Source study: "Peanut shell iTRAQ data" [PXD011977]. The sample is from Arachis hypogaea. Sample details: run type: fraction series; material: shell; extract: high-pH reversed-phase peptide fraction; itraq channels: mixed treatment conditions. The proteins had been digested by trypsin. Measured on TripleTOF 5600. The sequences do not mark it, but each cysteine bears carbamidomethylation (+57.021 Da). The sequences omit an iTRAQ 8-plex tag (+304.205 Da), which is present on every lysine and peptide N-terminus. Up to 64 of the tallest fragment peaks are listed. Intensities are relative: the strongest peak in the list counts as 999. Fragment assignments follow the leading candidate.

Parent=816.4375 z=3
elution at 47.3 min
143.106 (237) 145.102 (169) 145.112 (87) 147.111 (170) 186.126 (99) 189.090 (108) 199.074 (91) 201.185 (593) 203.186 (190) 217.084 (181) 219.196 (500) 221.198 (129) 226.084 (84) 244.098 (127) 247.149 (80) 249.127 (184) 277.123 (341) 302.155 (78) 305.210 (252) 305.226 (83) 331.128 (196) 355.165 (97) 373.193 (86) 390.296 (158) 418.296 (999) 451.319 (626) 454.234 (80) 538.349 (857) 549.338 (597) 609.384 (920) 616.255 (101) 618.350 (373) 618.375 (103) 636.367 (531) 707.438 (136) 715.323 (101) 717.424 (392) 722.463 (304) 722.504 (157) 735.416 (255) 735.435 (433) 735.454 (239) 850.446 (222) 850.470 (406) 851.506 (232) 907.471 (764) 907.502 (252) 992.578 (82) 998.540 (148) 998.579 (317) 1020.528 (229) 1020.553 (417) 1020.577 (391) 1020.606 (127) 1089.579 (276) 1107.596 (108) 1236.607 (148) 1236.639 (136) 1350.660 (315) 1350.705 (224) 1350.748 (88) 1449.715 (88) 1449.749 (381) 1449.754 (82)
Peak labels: {"305.210": "whole tag", "390.296": "a1", "418.296": "b1", "451.319": "y1", "538.349": "y2", "549.338": "b2", "609.384": "y3", "618.350": "b3-H2O", "636.367": "b3", "707.438": "a4", "717.424": "b4-H2O", "722.463": "y4", "735.435": "b4", "850.470": "b5", "851.506": "y5", "907.471": "b6", "992.578": "a7", "998.579": "y6", "1020.577": "b7", "1089.579": "b8-H2O", "1107.596": "b8", "1236.639": "b9", "1449.754": "b11"}
Sequences that fit:
#1 IMSVN[Deamidated]GLSENVFEIASK (confidence 99%)
Mods: deamidation on N5
Elemental formula: C94[13C]14H179N25[15N]2O34S
Monoisotopic mass: 2446.3239 Da
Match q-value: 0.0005
Observed mass: 2446.291 Da